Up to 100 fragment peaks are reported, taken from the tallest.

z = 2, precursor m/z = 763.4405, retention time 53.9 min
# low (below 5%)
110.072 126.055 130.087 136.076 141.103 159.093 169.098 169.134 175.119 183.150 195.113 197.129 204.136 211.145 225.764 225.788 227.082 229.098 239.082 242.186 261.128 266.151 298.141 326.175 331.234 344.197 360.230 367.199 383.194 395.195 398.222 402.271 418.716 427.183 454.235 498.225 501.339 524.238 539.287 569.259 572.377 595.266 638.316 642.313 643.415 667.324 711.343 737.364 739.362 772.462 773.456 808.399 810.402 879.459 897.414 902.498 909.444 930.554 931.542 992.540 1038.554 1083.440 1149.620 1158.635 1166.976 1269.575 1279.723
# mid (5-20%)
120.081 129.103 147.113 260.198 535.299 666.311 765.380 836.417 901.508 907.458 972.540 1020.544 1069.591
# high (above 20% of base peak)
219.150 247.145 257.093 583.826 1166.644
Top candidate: VFIPPAEEAAVAALK
Probability correct: 0.90
Modifications: none; Precursor neutral mass: 1524.866 Da; Stretches of unproven order: V1-F2
Peak annotations:
583.826	y12++
247.145	b2
219.150	a2
1166.644	y12
535.299	y11++
1069.591	y11
120.081	F immonium
147.113	y1
129.103	y1-H2O
972.540	y10
901.508	y9
260.198	y2
395.195	int(PPAE)
524.238	int(PPAEE)
130.087	y1-NH3
402.271	y4
772.462	y8
169.098	int(PA)
643.415	y7
572.377	y6
569.259	int(PAEEAA)
183.150	int(IP-CO)
331.234	y3
266.151	int(PPA)
298.141	int(PAE)
141.103	int(PA-CO)
360.230	b3
427.183	int(PAEE)
211.145	int(IP)
501.339	y5
1279.723	y13
1149.620	y12-NH3
242.186	y2-H2O
195.113	int(PP)

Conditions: Proteolysis: trypsin. Peptide fragmentation: HCD.